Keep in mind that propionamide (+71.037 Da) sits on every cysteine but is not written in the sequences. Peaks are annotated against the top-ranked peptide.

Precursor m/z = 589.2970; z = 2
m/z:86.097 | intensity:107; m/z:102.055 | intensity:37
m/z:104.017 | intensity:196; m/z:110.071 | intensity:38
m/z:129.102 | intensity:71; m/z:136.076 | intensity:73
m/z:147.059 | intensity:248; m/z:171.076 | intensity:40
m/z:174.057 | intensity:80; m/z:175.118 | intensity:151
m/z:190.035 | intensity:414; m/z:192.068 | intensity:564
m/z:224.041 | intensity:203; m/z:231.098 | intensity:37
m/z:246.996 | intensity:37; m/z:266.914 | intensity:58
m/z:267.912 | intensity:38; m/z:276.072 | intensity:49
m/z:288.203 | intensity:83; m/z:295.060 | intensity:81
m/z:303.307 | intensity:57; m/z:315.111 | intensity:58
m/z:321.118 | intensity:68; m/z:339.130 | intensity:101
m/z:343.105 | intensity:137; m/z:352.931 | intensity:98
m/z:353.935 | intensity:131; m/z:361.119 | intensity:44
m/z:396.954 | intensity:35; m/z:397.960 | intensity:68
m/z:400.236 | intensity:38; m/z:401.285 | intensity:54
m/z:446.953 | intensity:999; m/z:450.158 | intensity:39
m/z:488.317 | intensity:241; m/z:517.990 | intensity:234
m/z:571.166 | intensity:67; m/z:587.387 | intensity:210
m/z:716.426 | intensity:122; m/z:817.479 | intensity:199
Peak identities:
y1 +R	175.118
y2 +L	288.203
y3 +L	401.285
y4 +S	488.317
y5 +V	587.387
y6 +E	716.426
y7 +T	817.479
b3 +EGC	361.119
y7-H2O++	400.236
b3-H2O	343.105
a1	102.055
immonium L/I	86.097
Proposed peptides:
  EGCTEVSLLR (high)
Modified residues: only the fixed ones
Molecular formula: C48H84N14O18S
Mass error: -1.2 ppm
Intensity explained: 25%
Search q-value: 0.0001
Protein match: Heterogeneous nuclear ribonucleoprotein U-like protein 2 (Hnrnpul2, Q00PI9)
Taxon: Mus musculus
Neutral mass: 1176.579 Da

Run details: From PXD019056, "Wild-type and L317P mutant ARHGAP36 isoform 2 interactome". Source species: Mus musculus. Conditions of this sample: strain: NIH-3T3; material: fibroblast cells; treatment: retroviral transduction of ARHGAP36-LAP; time: 24 hours after transduction; medium: DMEM with 10% calf serum; extract: LAP tandem affinity purification (anti-GFP and S-protein beads), on-bead digest. The protease used was trypsin.